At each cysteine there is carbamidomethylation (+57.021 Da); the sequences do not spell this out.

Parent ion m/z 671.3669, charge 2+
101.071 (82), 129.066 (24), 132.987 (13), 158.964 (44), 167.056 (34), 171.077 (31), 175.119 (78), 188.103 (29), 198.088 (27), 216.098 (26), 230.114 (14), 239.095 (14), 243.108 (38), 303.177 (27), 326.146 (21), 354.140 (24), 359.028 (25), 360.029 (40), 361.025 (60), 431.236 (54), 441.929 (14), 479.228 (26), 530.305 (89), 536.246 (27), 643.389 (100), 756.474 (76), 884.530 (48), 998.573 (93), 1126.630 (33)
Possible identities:
* NTQNQLLVQQR	0.99
Chemical formula: C55H96N20O19
Calculated monoisotopic mass: 1340.7161 Da
Precursor error: +2.4 ppm
Share of listed intensity explained: 69%
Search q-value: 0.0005
Order not fixed by the main ion series: N1-T2
Marked peaks:
- 101.071: immonium Q
- 175.119: y(1)
- 188.103: a(2)
- 198.088: b(2)-H2O
- 216.098: b(2)
- 230.114: TQ internal
- 243.108: QN internal
- 303.177: y(2)
- 326.146: b(3)-H2O
- 431.236: y(3)
- 530.305: y(4)
- 643.389: y(5)
- 756.474: y(6)
- 884.530: y(7)
- 998.573: y(8)
- 1126.630: y(9)

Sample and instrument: The specimen is from Rattus norvegicus. The sample: method: nanoLC-MS/MS, data-dependent acquisition, label-free. Digestion of the proteins employed trypsin.